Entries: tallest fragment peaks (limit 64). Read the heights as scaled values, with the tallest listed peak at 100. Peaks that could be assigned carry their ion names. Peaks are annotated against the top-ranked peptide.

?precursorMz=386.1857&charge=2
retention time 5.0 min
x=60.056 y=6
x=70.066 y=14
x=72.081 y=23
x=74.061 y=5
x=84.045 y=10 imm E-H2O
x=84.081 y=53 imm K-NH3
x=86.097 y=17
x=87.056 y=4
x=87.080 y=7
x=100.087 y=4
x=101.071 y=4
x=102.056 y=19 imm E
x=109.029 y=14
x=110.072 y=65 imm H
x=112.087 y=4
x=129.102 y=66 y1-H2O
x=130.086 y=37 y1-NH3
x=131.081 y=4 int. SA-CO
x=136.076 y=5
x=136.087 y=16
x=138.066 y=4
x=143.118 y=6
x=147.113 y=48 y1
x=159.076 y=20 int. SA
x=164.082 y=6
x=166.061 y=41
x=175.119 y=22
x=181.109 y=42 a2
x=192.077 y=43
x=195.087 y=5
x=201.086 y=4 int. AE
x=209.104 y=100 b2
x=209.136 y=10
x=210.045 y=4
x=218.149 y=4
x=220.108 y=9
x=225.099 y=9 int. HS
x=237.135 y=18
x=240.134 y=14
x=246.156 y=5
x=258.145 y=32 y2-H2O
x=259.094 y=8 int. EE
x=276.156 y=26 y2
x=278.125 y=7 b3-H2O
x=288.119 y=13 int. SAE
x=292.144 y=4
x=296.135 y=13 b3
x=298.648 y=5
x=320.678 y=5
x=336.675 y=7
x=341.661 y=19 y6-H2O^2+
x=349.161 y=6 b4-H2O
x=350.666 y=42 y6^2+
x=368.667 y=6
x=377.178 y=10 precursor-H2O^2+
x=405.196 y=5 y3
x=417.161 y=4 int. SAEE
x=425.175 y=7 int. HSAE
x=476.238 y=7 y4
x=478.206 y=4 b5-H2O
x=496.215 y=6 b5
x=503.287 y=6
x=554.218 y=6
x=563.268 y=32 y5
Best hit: AHSAEEK
Certainty: 99%
Mods: none | Formula: C31H50N10O13 | Calculated monoisotopic mass: 770.3559 Da | Error: +1.2 ppm | Intensity explained: 67% | Protein match: Plant Late Embryo Abundant (LEA) related (lea-1, H2FLL1) | Species: Caenorhabditis elegans | Neutral mass: 770.357 Da | Peptide ends: one end was not made by the enzyme | Residues whose order the peaks leave open: none

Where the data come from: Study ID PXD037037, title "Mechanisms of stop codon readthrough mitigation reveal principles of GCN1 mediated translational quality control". Organisms in this study: Caenorhabditis elegans and Homo sapiens. Cleaved with trypsin. Note that the data were acquired on Q Exactive HF with HCD fragmentation.